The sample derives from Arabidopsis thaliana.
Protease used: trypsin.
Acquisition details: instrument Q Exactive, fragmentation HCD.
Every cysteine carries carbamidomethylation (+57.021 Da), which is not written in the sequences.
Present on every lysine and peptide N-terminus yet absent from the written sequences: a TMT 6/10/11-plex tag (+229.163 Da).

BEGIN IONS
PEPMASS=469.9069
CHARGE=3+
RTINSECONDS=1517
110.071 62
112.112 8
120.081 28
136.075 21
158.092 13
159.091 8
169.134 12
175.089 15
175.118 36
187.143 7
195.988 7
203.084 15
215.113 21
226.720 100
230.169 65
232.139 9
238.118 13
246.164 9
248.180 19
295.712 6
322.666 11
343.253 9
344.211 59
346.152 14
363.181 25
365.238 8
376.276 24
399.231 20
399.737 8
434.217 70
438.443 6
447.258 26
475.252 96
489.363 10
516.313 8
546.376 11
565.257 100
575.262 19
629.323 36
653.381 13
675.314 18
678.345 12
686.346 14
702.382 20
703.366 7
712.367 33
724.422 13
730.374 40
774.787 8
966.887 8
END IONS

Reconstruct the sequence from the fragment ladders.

The precursor is at m/z 469.9069, its charge is 3+, and its neutral mass is 1406.699 Da.

Series: y; read from: C-terminus; start: water plus a proton (19.018):
y1 175.118: +156.100 = R
y2 232.139: +57.021 = G
y3 363.181: +131.042 = M
y4 434.217: +71.036 = A
y5 565.257: +131.040 = M
y6 678.345: +113.088 = L/I
MH+ exceeds the last y ion by 729.36, corresponding to a gap, not read here

b series, read from the N-terminus, starting from a proton (1.007):
b1 344.211: +343.204 = N with the terminal +229.16
b2 475.252: +131.041 = M
b4 629.323: +154.071 = a gap, perhaps G + P
b5 730.374: +101.051 = T

These singly charged ions give only part of the sequence: NM[gap 154.071]TLMAMGR. I and L are not distinguished.

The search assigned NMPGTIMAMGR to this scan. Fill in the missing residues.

154.071 Da is PG, whose residues add up to 154.074.
The peptide's calculated mass is 1406.704 Da.

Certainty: secure, 99%
Peak identities:
175.118 y1+
232.139 y2+
363.181 y3+
434.217 y4+
565.257 y5+
678.345 y6+
344.211 b1+
475.252 b2+
629.323 b4+
730.374 b5+
158.092 y1-NH3+
215.113 y2-NH3+
346.152 y3-NH3+
712.367 b5-H2O+
447.258 a2+
702.382 a5+
175.089 internal MA-CO
203.084 internal MA
230.169 whole tag